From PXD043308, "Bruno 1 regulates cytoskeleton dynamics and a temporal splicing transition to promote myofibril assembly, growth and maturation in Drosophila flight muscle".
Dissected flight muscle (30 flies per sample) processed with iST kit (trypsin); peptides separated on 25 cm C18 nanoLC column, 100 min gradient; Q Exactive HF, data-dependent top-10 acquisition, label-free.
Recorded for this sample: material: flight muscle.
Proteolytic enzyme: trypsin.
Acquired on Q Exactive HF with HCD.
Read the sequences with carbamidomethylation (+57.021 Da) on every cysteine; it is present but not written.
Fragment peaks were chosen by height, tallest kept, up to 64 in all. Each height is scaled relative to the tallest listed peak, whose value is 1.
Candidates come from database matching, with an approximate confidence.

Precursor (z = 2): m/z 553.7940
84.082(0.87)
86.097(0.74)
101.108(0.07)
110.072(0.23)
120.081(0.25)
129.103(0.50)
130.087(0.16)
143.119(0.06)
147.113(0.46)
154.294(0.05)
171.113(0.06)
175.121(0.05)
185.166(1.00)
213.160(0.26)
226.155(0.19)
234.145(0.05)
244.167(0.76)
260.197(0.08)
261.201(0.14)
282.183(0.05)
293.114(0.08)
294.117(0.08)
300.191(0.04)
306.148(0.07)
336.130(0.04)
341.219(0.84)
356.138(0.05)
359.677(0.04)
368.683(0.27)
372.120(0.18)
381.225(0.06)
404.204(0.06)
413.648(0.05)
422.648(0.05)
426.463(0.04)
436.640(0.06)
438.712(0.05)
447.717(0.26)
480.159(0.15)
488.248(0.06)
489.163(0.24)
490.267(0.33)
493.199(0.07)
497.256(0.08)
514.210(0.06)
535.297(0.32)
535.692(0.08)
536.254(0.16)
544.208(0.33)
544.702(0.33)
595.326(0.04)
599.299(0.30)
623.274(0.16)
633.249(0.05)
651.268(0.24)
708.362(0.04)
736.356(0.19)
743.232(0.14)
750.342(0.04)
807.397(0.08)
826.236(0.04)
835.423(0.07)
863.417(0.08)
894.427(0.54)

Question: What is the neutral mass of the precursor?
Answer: In daltons, 1105.573, from (m/z − 1.00728) × 2.

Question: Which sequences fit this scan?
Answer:
  LVSAHSMHPK - 99%

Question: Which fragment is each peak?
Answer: 84.082 immonium K-NH3; 86.097 immonium L/I; 101.108 immonium K; 110.072 immonium H; 129.103 y1-H2O; 130.087 y1-NH3; 147.113 y1; 185.166 a2; 213.160 b2; 226.155 y2-H2O; 244.167 y2; 282.183 b3-H2O; 300.191 b3; 356.138 internal HSM; 359.677 y6-H2O++; 368.683 y6++; 381.225 y3; 404.204 y7++; 438.712 y8-H2O++; 447.717 y8++; 488.248 y9-H2O++; 493.199 internal HSMH; 497.256 y9++; 595.326 b6; 599.299 y5; 708.362 b7-H2O; 736.356 y6; 807.397 y7; 835.423 a8; 863.417 b8; 894.427 y8

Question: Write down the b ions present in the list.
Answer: b2, b3, b6 and b8.